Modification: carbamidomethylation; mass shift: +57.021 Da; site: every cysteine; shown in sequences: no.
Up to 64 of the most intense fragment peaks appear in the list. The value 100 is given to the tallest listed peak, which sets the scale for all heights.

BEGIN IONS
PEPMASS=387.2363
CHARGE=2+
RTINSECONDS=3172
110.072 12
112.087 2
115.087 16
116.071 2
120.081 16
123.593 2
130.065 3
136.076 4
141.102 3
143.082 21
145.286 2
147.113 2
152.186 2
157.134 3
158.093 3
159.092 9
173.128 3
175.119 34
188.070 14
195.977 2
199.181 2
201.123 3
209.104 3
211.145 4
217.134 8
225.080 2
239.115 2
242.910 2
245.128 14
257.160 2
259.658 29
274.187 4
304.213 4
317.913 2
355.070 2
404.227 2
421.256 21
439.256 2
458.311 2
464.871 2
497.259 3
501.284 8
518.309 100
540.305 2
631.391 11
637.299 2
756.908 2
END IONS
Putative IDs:
* AALPFVR: near certain
Modified residues: none
Formula: C37H60N10O8
Error: -2.0 ppm
Backbone bonds with an ion: 5 of 6
Specificity: one end was not made by the enzyme
Peak annotations:
175.119  y1
274.187  y2
421.256  y3
518.309  y4
259.658  y4++
631.391  y5
143.082  b2
158.093  y1-NH3
257.160  y2-NH3
404.227  y3-NH3
501.284  y4-NH3
115.087  a2
211.145  internal-LP
217.134  internal-PF-CO
245.128  internal-PF
112.087  immonium R-NH3
120.081  immonium F

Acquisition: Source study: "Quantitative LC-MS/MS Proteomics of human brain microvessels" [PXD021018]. The sample was prepared from Homo sapiens. Proteolysis was carried out with trypsin. For these measurements the instrument was Q Exactive HF and fragmentation was done by HCD.